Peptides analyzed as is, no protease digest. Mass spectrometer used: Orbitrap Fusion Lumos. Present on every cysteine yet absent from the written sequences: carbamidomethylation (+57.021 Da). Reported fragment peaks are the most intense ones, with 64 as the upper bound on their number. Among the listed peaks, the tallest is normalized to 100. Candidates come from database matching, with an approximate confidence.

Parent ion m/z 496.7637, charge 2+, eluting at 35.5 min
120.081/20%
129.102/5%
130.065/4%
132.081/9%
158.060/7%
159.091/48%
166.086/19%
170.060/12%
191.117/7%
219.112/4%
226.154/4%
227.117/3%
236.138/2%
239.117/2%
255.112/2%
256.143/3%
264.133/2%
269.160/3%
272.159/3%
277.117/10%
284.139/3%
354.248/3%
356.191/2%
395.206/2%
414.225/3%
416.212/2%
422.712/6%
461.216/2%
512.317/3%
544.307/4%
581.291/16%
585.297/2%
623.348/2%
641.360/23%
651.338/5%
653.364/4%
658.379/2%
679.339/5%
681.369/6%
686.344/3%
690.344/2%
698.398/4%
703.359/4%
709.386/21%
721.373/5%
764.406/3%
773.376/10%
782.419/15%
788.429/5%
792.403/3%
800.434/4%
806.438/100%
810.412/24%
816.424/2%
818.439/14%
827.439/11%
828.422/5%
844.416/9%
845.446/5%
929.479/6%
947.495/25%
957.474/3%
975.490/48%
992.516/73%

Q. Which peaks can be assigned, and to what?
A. 166.086 y1, 581.291 y5, 709.386 y6, 806.438 y7, 284.139 b2, 698.398 b6, 827.439 b7, 414.225 b7²⁺, 277.117 y2-H2O, 788.429 y7-H2O, 395.206 b3-NH3, 681.369 b6-NH3, 810.412 b7-NH3, 256.143 a2, 992.516 parent, 226.154 int. PK, 354.248 int. PKK, 416.212 int. KSAE, 512.317 int. PKKSA, 641.360 int. PKKSAE, 120.081 Imm-F, 159.091 Imm-W

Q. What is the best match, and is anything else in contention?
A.
- WPKKSAEF (0.99)

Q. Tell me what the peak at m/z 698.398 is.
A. Peak at m/z 698.398, assigned b6: the first 6 residues (WPKKSA), charge 1+.

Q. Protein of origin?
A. Large ribosomal subunit protein uL22 (RPL17, P18621, Homo sapiens), residues 83 to 90.